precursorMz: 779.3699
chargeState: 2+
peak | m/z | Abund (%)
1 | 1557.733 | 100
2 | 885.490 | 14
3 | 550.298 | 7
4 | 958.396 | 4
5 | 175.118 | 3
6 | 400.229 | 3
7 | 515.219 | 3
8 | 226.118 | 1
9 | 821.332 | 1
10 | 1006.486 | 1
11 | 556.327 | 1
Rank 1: C(+39.99)ISDVDTVERPQR, speculative
Measured neutral mass: 1556.725 Da
Fragment assignments: 175.118 y1 | 400.229 y3 | 550.298 y9 2+ | 556.327 y4 | 885.490 y7 | 1557.733 parent

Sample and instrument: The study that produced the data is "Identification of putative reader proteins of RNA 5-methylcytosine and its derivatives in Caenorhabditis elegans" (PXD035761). Sample organism: Caenorhabditis elegans. RNA pulldown study to find proteins that read 5-methylcytosine (m5C) and its oxidised derivatives (hm5C, hm5Cm, f5C) in C. elegans. Biotinylated RNA baits carrying modified cytosines in single-strand, double-strand and loop contexts were incubated with whole-worm lysates from gravid adults, with beads-only and unmodified-C baits as controls, in biological triplicate. Recorded for this sample: material: whole worm lysate, RNA bait pulldown; time: gravid adult; medium: NGM plates with E. coli HB101. The peptides come from proteins digested with trypsin. Instrument | Q Exactive. Fragment peaks have been charge-reduced to 1+ wherever their charge could be determined.